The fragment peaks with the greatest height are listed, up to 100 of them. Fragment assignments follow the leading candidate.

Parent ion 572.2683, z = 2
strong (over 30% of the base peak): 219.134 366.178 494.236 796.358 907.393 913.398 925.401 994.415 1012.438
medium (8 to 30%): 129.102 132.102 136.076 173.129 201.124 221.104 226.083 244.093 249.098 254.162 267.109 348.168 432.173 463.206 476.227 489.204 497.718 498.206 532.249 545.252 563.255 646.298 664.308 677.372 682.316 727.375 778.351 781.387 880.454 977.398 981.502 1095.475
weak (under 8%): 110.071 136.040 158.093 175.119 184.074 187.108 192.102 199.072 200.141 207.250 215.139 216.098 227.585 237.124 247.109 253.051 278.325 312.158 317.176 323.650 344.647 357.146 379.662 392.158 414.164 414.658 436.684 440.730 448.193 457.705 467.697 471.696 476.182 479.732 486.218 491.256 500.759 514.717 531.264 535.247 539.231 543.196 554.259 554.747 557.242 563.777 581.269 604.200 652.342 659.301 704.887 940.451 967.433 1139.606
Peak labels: y1 +L at 132.102, y2 +S at 219.134, y7 at 778.351, b2 +EH at 267.109, b3 +V at 366.178, b4 +Q at 494.236, b5 +S at 581.269, b6 +T at 682.316, b7 +N at 796.358, b8 +E at 925.401, b8²⁺ at 463.206, b9 +S at 1012.438, y2-H2O at 201.124, y5-H2O at 545.252, b2-H2O at 249.098, b3-H2O at 348.168, b4-H2O at 476.227, b6-H2O at 664.308, b8-H2O at 907.393, b9-H2O at 994.415, b9-H2O²⁺ at 497.718, b9-NH3²⁺ at 498.206, internal QS at 216.098, internal NE-H2O at 226.083, internal NE at 244.093, internal STNE at 432.173, immonium H at 110.071
Best match: EHVQSTNESL (high)
Monoisotopic mass: 1142.5204 Da
Precursor mass error: +1.5 ppm
Backbone bonds with an ion: 8 of 9
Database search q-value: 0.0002
Protein: E3 ubiquitin-protein ligase RNF128 (RNF128, Q8TEB7)
Position in protein: 379-388
Taxon: Homo sapiens
Probably co-isolated: YTVEKREGY [z=2] - y5 at 652.342, y6 at 781.387, y7 at 880.454, y8 at 981.502

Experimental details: The sample was prepared from Homo sapiens. Conditions of this sample: material: primary tumor tissue (colon); clinical group: colorectal adenocarcinoma; extract: HLA class I peptides (W6/32 immunoprecipitation). Protease treatment was omitted before the peptides were measured. MS/MS acquired on Orbitrap Ascend.